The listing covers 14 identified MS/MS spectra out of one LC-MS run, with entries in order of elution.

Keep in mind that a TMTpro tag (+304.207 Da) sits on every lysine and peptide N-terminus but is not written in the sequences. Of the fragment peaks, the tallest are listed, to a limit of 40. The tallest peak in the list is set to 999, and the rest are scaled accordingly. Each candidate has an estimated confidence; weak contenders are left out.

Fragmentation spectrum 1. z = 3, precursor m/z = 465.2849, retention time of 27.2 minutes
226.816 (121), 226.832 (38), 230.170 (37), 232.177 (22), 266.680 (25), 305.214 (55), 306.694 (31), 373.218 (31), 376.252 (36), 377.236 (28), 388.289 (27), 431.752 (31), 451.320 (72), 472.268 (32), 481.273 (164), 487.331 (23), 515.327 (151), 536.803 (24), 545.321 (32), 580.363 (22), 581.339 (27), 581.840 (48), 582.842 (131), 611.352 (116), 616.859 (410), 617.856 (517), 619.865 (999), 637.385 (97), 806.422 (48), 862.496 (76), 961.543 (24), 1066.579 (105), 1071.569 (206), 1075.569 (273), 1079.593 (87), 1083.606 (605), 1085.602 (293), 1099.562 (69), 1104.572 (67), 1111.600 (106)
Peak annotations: 266.680: b2^2, 305.214: tag ion, 306.694: b3-NH3^2, 376.252: b1, 431.752: y5^2, 451.320: y1, 472.268: b6^2, 515.327: b2-NH3, 580.363: y2, 637.385: y3, 862.496: y5
Proposed sequence: ARPQGEK
Assignment confidence: 90%

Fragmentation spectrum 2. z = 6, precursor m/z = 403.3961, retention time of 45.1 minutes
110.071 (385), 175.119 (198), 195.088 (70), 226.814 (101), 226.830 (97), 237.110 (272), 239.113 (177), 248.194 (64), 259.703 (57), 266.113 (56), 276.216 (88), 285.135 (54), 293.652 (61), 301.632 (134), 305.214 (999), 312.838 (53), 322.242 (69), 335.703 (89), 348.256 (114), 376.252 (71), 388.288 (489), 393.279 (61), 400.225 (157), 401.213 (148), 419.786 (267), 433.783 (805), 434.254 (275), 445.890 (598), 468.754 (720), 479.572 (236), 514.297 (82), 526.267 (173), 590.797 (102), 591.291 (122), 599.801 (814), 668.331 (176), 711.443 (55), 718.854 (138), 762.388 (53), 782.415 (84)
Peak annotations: 110.071: imm. H, 175.119: y1, 239.113: int(TH), 285.135: int(HF), 305.214: tag ion, 312.838: y7^3, 335.703: y5^2, 400.225: y6^2, 401.213: y3, 433.783: b2^2, 434.254: b1, 445.890: y10^3, 468.754: y7^2, 479.572: y11^3, 514.297: y4, 526.267: y8^2, 590.797: y9-H2O^2, 591.291: y9-NH3^2, 599.801: y9^2, 668.331: y10^2, 718.854: y11^2, 782.415: y6-NH3
Proposed sequence: EKITHFDHERIPER
Assignment confidence: 99%

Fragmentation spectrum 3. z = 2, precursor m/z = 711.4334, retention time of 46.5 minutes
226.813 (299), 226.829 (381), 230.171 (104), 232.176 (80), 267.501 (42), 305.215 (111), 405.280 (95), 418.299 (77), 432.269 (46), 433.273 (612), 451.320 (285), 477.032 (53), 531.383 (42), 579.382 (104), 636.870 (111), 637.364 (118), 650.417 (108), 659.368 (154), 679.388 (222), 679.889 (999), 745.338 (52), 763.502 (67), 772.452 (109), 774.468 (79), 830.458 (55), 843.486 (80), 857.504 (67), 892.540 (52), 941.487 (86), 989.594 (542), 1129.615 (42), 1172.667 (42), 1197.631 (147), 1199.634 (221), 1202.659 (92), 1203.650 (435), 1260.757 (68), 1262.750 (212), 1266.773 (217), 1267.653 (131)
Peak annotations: 305.215: tag ion, 405.280: a1, 433.273: b1, 451.320: y1, 579.382: y2, 650.417: y3, 659.368: b3, 763.502: y4, 772.452: b4, 843.486: b5, 892.540: y5, 989.594: y6
Proposed sequence: QPELAQK
Assignment confidence: 99%

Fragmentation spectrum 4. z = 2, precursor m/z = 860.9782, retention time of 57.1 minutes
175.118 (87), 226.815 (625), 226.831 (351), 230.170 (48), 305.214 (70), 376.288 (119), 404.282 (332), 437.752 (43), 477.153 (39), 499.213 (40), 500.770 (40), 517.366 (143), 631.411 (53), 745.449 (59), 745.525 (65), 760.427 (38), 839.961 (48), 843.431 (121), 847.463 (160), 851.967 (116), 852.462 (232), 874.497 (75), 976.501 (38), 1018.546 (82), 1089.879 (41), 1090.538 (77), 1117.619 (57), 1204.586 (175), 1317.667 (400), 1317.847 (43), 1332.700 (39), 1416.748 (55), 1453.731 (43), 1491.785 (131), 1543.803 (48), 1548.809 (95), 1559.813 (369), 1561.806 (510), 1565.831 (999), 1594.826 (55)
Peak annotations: 175.118: y1, 305.214: tag ion, 376.288: a1, 404.282: b1, 517.366: b2, 631.411: b3, 745.449: b4, 760.427: y7, 847.463: y8, 851.967: prec-H2O^2, 852.462: prec-NH3^2, 874.497: b5, 976.501: y9, 1018.546: b7, 1090.538: y10, 1117.619: b8, 1204.586: y11, 1317.667: y12, 1332.700: b10
Proposed sequence: VLNNESGVSQLTR
Assignment confidence: 99%

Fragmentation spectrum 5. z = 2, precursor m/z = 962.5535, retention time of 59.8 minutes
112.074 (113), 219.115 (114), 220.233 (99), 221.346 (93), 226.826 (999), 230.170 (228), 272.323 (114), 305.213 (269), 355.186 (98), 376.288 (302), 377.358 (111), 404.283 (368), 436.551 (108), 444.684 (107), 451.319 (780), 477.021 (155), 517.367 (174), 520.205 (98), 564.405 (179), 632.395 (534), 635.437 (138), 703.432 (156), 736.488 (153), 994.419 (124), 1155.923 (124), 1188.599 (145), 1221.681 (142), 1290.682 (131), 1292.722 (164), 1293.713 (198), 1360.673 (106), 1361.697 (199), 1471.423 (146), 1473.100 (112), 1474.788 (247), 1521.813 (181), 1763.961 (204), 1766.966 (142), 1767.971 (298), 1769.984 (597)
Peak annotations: 305.213: tag ion, 376.288: a1, 404.283: b1, 451.319: y1, 517.367: b2, 564.405: y2, 632.395: b3, 635.437: y3, 703.432: b4, 736.488: y4, 1221.681: y10, 1292.722: y11
Proposed sequence: VLDAGGGEGQTAIK
Assignment confidence: 99%

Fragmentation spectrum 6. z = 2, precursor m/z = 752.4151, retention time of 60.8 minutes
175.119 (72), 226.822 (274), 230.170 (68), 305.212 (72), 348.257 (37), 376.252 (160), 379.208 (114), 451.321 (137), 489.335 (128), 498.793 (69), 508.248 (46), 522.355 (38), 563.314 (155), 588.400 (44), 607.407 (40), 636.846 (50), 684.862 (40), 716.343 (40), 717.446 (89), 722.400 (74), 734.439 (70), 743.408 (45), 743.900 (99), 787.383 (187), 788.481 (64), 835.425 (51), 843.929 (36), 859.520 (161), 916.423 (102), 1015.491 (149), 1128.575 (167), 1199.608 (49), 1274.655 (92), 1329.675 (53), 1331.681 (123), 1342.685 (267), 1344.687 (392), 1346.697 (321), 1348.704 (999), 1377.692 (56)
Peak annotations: 175.119: y1, 305.212: tag ion, 348.257: a1, 376.252: b1, 379.208: y3, 489.335: b2, 498.793: b7^2, 508.248: y4, 563.314: b8^2, 588.400: b3, 636.846: b9^2, 716.343: y6, 717.446: b4, 743.408: prec-H2O^2, 743.900: prec-NH3^2, 787.383: y7, 788.481: b5, 859.520: b6, 916.423: y8, 1015.491: y9, 1128.575: y10
Proposed sequence: AIVEAAHEFGR
Assignment confidence: 99%

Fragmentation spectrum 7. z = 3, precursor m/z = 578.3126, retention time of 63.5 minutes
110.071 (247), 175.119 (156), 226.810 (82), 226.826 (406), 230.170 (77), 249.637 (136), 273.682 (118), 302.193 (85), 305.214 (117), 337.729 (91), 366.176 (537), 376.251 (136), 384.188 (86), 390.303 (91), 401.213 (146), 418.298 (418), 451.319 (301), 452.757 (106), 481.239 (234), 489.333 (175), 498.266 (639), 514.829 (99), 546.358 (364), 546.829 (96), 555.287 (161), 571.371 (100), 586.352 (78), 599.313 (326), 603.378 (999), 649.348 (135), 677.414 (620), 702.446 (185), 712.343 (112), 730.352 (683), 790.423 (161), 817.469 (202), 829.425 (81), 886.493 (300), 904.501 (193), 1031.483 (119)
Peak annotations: 175.119: y1, 249.637: y4^2, 305.214: tag ion, 384.188: y3-NH3, 390.303: a1, 401.213: y3, 418.298: b1, 481.239: y4-NH3, 498.266: y4, 546.358: b2, 586.352: b3-NH3, 599.313: y5, 603.378: b3, 702.446: b4, 712.343: y6-H2O, 730.352: y6, 817.469: b5, 829.425: y7, 886.493: b6-H2O, 904.501: b6, 1031.483: y9
Proposed sequence: LQGVDSVMTPPER
Assignment confidence: 99%

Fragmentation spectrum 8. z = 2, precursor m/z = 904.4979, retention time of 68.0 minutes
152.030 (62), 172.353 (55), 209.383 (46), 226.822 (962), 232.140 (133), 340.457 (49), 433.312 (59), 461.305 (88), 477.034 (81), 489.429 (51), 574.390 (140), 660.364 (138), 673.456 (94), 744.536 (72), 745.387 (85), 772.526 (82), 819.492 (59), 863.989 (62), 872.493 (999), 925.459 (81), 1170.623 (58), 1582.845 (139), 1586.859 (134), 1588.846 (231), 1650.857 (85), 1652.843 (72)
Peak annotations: 232.140: y2, 433.312: a2, 461.305: b2, 574.390: b3, 660.364: y6, 673.456: b4, 744.536: a5, 772.526: b5
Proposed sequence: GVLVVM[Oxidation]NDTVLDGR
Assignment confidence: 90%

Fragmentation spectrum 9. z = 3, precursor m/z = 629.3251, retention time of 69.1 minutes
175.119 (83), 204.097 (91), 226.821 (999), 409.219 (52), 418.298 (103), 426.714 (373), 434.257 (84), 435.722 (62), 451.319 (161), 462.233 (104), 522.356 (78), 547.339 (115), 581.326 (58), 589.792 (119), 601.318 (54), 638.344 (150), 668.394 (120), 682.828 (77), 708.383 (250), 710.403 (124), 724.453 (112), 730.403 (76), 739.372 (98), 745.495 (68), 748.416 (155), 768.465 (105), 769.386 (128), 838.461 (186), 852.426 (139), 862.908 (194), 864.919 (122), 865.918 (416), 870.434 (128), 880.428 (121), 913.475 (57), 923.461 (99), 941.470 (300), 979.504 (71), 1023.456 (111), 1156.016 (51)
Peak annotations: 175.119: y1, 409.219: y3, 589.792: b8^2, 682.828: b9^2, 708.383: y5, 739.372: b10^2, 880.428: y7, 979.504: y8
Proposed sequence: MAERDVGDWLYAR
Assignment confidence: 90%

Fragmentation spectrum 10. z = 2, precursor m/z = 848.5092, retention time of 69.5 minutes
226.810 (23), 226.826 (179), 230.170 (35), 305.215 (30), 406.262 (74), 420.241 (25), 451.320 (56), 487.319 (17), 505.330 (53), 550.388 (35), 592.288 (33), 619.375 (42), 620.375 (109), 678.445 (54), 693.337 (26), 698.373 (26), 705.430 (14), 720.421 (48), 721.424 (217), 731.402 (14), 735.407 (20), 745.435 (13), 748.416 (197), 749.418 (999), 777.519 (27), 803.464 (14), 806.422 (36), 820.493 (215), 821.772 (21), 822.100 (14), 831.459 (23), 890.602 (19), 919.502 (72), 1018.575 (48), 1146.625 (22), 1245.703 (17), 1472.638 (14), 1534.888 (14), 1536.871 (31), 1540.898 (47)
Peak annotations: 305.215: tag ion, 420.241: b1, 451.320: y1, 550.388: y2, 592.288: b3, 678.445: y3, 693.337: b4, 777.519: y4, 806.422: b5, 890.602: y5, 919.502: b6, 1018.575: b7, 1146.625: b8, 1245.703: b9
Proposed sequence: DGDTLLVQVK
Assignment confidence: 99%

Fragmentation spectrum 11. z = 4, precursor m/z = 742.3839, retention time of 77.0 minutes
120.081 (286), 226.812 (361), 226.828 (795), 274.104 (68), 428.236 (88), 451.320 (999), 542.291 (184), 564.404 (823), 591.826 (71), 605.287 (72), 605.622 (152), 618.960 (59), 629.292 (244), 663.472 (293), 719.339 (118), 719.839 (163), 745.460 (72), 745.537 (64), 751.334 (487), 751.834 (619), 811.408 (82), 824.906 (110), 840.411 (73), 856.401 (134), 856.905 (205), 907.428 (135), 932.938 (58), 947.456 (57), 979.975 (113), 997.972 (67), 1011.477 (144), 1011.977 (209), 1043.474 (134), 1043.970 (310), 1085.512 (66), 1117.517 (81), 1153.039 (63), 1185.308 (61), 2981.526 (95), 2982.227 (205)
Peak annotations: 120.081: imm. F, 274.104: int(SGE), 451.320: y1, 564.404: y2, 629.292: b7^2, 663.472: y3, 751.334: b9^2, 751.834: b9^2 iso1, 856.401: b11^2, 856.905: b11^2 iso1, 1043.474: b15^2, 1043.970: b15^2 iso1
Proposed sequence: EM[Oxidation]FREDEPM[Oxidation]PLTSGEFAVLK
Assignment confidence: 90%

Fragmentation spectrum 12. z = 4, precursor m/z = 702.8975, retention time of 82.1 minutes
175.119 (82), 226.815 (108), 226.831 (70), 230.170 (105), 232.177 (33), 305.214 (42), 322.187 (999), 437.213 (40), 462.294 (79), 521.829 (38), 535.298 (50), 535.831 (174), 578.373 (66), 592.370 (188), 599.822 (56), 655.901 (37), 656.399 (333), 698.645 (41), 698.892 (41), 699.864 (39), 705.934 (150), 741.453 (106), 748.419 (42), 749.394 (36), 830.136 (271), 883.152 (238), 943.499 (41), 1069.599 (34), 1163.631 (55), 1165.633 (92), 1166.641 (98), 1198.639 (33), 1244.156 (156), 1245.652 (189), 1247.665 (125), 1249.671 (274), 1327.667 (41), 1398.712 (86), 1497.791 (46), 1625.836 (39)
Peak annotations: 175.119: y1, 305.214: tag ion, 322.187: y2, 437.213: y3, 462.294: b3^2, 535.298: y6^2, 535.831: b4^2, 592.370: b5^2, 599.822: y7^2, 656.399: b6^2, 698.645: prec-NH3^4, 698.892: prec-NH3^4 iso1, 699.864: y9^2, 705.934: b7^2, 741.453: b8^2, 748.419: int(AEKD), 749.394: y10^2, 943.499: y13^2, 1069.599: y6, 1198.639: y7, 1327.667: y8, 1398.712: y9, 1497.791: y10, 1625.836: y11
Proposed sequence: GKEFIQVAEEAEKDFR
Assignment confidence: 99%

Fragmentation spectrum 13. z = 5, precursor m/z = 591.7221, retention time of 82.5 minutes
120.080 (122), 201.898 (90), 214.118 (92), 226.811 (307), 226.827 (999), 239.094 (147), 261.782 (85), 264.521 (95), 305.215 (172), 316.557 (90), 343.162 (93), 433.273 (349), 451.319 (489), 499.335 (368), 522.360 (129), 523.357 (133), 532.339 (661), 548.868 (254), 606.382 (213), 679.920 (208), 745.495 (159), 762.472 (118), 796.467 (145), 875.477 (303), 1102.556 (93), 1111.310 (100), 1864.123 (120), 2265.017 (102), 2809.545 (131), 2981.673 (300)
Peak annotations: 120.080: imm. F, 214.118: int(VN), 305.215: tag ion, 433.273: b1, 451.319: y1, 499.335: y3^2, 532.339: b2, 548.868: y4^2, 606.382: y5^2, 679.920: y6^2, 875.477: b5
Proposed sequence: QVIDDMATDATMFDVNKK
Assignment confidence: 90%

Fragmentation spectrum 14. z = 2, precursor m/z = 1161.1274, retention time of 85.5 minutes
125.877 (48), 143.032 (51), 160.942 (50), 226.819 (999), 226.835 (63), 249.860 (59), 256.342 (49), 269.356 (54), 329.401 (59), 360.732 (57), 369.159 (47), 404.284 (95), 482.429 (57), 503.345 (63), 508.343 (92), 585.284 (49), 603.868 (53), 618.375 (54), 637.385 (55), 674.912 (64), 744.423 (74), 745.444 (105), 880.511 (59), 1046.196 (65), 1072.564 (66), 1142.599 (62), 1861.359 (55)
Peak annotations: 404.284: b1, 503.345: b2, 508.343: y2, 637.385: y3, 880.511: b5, 1142.599: b7
Proposed sequence: VVYDVFDSNEVLEGK
Assignment confidence: 90%

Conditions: Proteolysis was carried out with trypsin. Data were collected on Orbitrap Fusion Lumos.